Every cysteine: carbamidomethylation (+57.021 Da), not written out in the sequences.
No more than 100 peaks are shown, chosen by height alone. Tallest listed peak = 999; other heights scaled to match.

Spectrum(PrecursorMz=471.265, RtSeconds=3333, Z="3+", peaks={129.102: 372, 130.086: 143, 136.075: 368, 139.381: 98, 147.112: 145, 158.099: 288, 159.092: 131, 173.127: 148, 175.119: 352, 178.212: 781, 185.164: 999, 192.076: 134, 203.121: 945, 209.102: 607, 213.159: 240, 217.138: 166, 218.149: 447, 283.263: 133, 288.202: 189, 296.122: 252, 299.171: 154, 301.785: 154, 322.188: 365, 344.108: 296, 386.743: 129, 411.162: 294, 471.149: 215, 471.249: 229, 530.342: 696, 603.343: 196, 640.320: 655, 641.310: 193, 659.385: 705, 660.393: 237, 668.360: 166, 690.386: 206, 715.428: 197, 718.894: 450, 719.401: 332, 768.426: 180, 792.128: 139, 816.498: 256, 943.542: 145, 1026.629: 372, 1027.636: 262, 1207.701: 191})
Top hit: AHLFGNLEK[GG]LR
Confidence in the match: 99%
Modifications: a diglycine remnant of ubiquitin on K9
Formula: C63H102N20O17
Monoisotopic mass: 1410.7732 Da
Bonds covered: 8 of 10
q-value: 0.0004
Organism: Homo sapiens
Observed mass: 1410.773 Da
Fragment assignments:
* 175.12 = y1
* 288.20 = y2
* 530.34 = y3
* 659.39 = y4
* 386.74 = y5++
* 943.54 = y7
* 209.10 = b2
* 322.19 = b3
* 640.32 = b6
* 660.39 = y4 isotope

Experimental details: In terms of species, the sample is from Homo sapiens. Recorded for this sample: strain: HEK293T; material: cells; genotype: mysterin RZ finger mutant (H4509A) overexpression; extract: K-ε-GG ubiquitin remnant peptide enrichment. For digestion, trypsin was used. Run on Orbitrap Fusion Lumos, fragmented with HCD.